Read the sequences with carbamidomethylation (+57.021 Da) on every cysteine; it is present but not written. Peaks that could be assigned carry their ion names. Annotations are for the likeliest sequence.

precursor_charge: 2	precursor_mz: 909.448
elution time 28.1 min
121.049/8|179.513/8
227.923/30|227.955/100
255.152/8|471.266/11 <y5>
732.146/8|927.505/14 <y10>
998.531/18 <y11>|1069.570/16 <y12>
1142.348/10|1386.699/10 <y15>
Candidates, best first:
1) TVCASETAAGQSALGPAAR [0.90]
PTMs: only the fixed ones | Chemical formula: C73H124N24O28S | Precursor neutral mass: 1816.881 Da | Order not shown by the fragments: T1-A4, S5-T7, G10-L14, G15-R19

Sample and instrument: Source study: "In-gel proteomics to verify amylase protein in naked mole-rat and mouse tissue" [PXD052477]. The study covers Mus musculus and Heterocephalus glaber. Experimental condition: extract: in-gel tryptic digest. The digesting enzyme was trypsin. MS2 spectra: HCD, acquired on Orbitrap Exploris 480.